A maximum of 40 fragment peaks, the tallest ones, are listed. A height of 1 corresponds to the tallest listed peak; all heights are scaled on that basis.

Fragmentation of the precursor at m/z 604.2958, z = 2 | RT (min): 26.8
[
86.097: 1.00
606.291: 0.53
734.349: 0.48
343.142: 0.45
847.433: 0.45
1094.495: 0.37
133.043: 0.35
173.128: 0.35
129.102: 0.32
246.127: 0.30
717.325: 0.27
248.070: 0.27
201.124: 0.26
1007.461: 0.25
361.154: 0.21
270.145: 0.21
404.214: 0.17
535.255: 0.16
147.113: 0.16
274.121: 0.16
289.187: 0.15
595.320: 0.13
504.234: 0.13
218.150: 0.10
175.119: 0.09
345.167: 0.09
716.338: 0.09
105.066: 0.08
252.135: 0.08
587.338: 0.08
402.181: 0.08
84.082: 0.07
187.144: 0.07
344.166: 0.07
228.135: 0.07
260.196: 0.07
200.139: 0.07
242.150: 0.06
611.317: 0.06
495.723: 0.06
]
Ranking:
  ISC[Carbamidomethyl]LQAMDAAK - 0.99
Modifications: carbamidomethylation on C3; Molecular formula: C49H86N14O17S2; Theoretical neutral mass: 1206.5737 Da; Intensity explained: 87%; Bond coverage: 10 of 10; Source protein: Glutamine synthetase (PSYICH_LOCUS2371, A0A9P0G9M5); Protein's organism: Psylliodes chrysocephalus; Observed mass: 1206.577 Da; Order not fixed by the main ion series: none
Assignments:
- immonium K-NH3, 84.082
- immonium L/I, 86.097
- y1-H2O, 129.102
- immonium C(cam), 133.043
- y1, 147.113
- a2, 173.128
- y2-H2O, 200.139
- b2, 201.124
- y2, 218.150
- internal LQ, 242.150
- internal C[Carbamidomethyl]L-CO, 246.127
- internal SC[Carbamidomethyl], 248.070
- internal C[Carbamidomethyl]L, 274.121
- y3, 289.187
- b3-H2O, 343.142
- b3, 361.154
- internal C[Carbamidomethyl]LQ, 402.181
- y4, 404.214
- y9-NH3++, 495.723
- y9++, 504.234
- y5, 535.255
- y6, 606.291
- y7-H2O, 716.338
- y7-NH3, 717.325
- y7, 734.349
- y8, 847.433
- y9, 1007.461
- y10, 1094.495

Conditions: Taxonomy: Psylliodes chrysocephalus. Experimental condition: material: whole body, adult females (pool of 4). The proteins underwent trypsin digestion. Instrument: Q Exactive; fragmentation: HCD.